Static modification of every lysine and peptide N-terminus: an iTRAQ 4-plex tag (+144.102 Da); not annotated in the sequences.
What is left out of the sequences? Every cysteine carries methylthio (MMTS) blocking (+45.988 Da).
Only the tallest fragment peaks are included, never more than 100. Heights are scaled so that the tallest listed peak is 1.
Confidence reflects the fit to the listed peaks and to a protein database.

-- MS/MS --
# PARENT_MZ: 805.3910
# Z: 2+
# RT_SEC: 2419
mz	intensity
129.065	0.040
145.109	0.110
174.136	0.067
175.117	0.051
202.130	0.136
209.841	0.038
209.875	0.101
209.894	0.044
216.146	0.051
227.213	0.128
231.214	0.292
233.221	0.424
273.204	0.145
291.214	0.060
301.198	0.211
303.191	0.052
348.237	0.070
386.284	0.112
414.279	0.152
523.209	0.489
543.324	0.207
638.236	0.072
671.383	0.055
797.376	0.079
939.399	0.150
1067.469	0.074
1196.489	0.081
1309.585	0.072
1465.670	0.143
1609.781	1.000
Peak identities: 175.117 (y1 +R) | 523.209 (y4 +AQC) | 638.236 (y5 +D) | 939.399 (y8 +SLT) | 1196.489 (y10 +EQ) | 1309.585 (y11 +L) | 202.130 (b1 +G) | 301.198 (b2 +V) | 414.279 (b3 +L) | 543.324 (b4 +E) | 671.383 (b5 +Q) | 174.136 (a1) | 273.204 (a2) | 386.284 (a3) | 1609.781 (parent) | 145.109 (tag ion)
Putative peptide: GVLEQSLTDAQCR (prob. 0.99)
Modified residues: only the fixed ones
Elemental formula: C62[13C]3H112N19[15N]O23S2
Calculated monoisotopic mass: 1608.7722 Da
Precursor mass error: -2.9 ppm
Explained intensity: 66%
Bonds covered: 8 of 12
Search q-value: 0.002
Order not shown by the fragments: S6-T8, A10-C12

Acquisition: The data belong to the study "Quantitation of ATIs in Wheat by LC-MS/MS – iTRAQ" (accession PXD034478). Species listed for the study: Triticum aestivum and Triticum turgidum subsp. durum. Sample details: material: wholemeal flour (grain); extract: total extractable protein (50% 1-propanol, Tris-HCl, DTT), tryptic peptides; itraq mix: control cultivar (114, 116) and ATI-silenced line (115, 117). The proteins were cleaved with trypsin. Instrument = Q Exactive HF.